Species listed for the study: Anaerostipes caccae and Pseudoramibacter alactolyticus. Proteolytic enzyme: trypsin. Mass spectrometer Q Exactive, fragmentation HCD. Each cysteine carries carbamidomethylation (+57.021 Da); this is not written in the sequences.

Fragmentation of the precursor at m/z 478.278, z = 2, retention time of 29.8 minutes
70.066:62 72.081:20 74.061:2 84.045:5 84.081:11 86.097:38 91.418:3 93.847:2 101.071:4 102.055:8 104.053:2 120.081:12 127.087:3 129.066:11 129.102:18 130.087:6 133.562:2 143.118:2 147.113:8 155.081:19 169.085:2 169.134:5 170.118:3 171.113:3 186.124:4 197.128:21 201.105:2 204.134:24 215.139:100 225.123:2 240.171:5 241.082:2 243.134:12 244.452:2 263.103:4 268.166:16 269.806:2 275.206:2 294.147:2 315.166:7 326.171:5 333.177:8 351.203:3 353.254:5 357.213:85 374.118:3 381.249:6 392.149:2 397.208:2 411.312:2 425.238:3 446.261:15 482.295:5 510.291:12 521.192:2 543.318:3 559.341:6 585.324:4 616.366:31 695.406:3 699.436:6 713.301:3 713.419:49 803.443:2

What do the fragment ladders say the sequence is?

The precursor is at m/z 478.278, its charge is 2+, and its neutral mass is 954.541 Da.

Reading from the C-terminal end, the y series starts at water plus a proton (19.018):
y1 147.113: +128.095 = K
y2 204.134: +57.021 = G
y3 333.177: +129.043 = E
y4 446.261: +113.084 = L/I
y5 559.341: +113.080 = L/I
y6 616.366: +57.025 = G
y7 713.419: +97.053 = P
Remainder from the last y ion to MH+: 242.13 = a gap consistent with E + L/I, or K + N

b series, read from the N-terminus, beginning at a proton (1.007):
b2 243.134: +242.127 = a gap consistent with E + L/I, or K + N
b4 397.208: +154.074 = a gap consistent with G + P
b5 510.291: +113.083 = L/I

Putting the steps together: [gap 242.127]PGLLEGK. This is not a full sequence. L stands for leucine or isoleucine, which have the same mass.

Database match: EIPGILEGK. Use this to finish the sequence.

242.127 = EI (calculated 242.127)
Its calculated mass is 954.539 Da, and the precursor gives 954.541.

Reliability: 99%
Matched peaks: 70.066 (immonium P) | 84.045 (immonium E-H2O) | 84.081 (immonium K-NH3) | 86.097 (immonium L/I) | 102.055 (a1) | 127.087 (int PG-CO) | 129.102 (y1-H2O) | 130.087 (y1-NH3) | 143.118 (int GI-CO) | 147.113 (y1) | 155.081 (int PG) | 171.113 (int GI) | 186.124 (y2-H2O) | 204.134 (y2) | 215.139 (a2) | 225.123 (b2-H2O) | 243.134 (b2) | 268.166 (int IPG) | 315.166 (y3-H2O) | 333.177 (y3) | 357.213 (y7 2+) | 381.249 (int IPGI) | 397.208 (b4) | 446.261 (y4) | 482.295 (a5) | 510.291 (b5) | 559.341 (y5) | 616.366 (y6) | 695.406 (y7-H2O) | 713.419 (y7)